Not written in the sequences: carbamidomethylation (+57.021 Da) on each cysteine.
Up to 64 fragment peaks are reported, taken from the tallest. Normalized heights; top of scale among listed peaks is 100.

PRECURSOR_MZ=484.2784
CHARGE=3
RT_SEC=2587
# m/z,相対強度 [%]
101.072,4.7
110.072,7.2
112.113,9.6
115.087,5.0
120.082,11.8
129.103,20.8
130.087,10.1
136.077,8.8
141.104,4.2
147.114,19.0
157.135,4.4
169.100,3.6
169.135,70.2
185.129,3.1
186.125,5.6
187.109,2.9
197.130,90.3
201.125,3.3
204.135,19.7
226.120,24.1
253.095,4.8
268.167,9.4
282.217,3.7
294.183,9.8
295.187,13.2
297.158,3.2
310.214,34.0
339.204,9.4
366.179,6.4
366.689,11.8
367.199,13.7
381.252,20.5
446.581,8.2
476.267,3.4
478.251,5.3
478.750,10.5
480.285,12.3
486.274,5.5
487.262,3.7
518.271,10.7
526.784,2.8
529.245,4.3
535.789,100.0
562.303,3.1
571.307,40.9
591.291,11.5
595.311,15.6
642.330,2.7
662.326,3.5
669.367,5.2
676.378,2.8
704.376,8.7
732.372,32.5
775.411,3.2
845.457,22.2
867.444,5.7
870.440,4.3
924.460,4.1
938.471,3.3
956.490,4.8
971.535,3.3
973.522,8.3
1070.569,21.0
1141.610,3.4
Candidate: (+26.02)-LGLAPQIHDLYGK
Est. probability: 0.75
Precursor neutral mass: 1449.813 Da
Annotated peaks: [(101.07, "immonium Q"), (110.07, "immonium H"), (112.11, "a1+"), (129.10, "y1-H2O+"), (130.09, "y1-NH3+"), (136.08, "immonium Y"), (141.10, "internal-AP-CO"), (147.11, "y1+"), (157.14, "internal-LA-CO"), (169.10, "internal-AP"), (169.14, "a2+"), (185.13, "internal-LA"), (186.13, "y2-H2O+"), (187.11, "y2-NH3+"), (197.13, "b2+"), (204.14, "y2+"), (226.12, "internal-PQ"), (253.10, "internal-HD"), (282.22, "a3+"), (297.16, "internal-APQ"), (310.21, "b3+"), (339.20, "internal-PQI"), (366.18, "internal-IHD"), (366.69, "y6++"), (367.20, "y3+"), (381.25, "b4+"), (476.27, "internal-PQIH"), (478.25, "y8-H2O++"), (478.75, "y8-NH3++"), (480.29, "y4+"), (486.27, "b9++"), (487.26, "y8++"), (526.78, "y9-H2O++"), (529.25, "internal-HDLY"), (535.79, "y9++"), (562.30, "y10-H2O++"), (571.31, "y10++"), (591.29, "internal-PQIHD"), (595.31, "y5+"), (704.38, "internal-PQIHDL"), (732.37, "y6+"), (845.46, "y7+"), (956.49, "y8-NH3+"), (971.54, "b9+"), (973.52, "y8+"), (1070.57, "y9+"), (1141.61, "y10+")]

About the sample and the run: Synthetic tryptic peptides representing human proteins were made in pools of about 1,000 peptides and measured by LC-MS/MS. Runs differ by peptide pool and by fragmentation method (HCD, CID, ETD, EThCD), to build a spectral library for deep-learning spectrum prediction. Conditions of this sample: run type: standard; material: synthetic tryptic peptide pool. Spectra from Orbitrap Fusion ETD, fragmentation method HCD. Sample: chemically synthesised peptides.